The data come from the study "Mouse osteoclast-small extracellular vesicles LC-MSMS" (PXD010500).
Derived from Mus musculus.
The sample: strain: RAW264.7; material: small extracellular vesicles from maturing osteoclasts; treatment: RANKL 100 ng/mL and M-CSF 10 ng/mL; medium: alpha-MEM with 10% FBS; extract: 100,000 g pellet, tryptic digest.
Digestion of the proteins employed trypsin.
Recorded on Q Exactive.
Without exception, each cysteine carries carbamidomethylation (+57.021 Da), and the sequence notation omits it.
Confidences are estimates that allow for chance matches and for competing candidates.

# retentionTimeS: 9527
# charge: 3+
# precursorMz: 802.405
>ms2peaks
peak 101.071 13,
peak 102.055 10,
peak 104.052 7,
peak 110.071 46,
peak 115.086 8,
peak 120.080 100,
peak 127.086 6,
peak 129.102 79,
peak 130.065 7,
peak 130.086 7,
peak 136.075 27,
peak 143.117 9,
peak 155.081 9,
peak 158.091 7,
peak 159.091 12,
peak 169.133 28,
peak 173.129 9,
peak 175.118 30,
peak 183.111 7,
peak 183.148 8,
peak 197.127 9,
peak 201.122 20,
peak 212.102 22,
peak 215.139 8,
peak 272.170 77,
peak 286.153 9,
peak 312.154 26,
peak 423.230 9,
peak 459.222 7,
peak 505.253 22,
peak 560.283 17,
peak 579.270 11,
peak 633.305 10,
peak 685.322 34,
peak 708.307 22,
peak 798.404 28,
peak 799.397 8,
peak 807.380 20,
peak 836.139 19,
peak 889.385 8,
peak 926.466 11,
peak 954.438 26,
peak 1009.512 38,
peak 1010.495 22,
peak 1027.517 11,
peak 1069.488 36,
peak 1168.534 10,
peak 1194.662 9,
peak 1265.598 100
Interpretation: AIHTFDLQTLPVDFVECLMR
Estimated probability: 99%
Modifications: only the fixed ones | Monoisotopic mass: 2404.1919 Da | Share of listed intensity explained: 65% | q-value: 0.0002 | Source protein: Formin-like protein 3 (Fmnl3, Q6ZPF4) | Protein's organism: Mus musculus
Assignments: 101.07 is Imm-Q, 102.06 is Imm-E, 104.05 is Imm-M, 110.07 is Imm-H, 120.08 is Imm-F, 158.09 is y1-NH3, 169.13 is PV-CO internal, 175.12 is y1, 197.13 is PV internal, 215.14 is TL internal, 312.15 is PVD internal, 423.23 is b4, 459.22 is PVDF internal, 505.25 is b9-H2O++, 579.27 is y4, 633.31 is y10++, 685.32 is b6, 708.31 is y5, 798.40 is b7, 807.38 is y6, 926.47 is b8, 954.44 is y7, 1009.51 is b9-H2O, 1010.50 is b9-NH3, 1027.52 is b9, 1069.49 is y8, 1168.53 is y9, 1265.60 is y10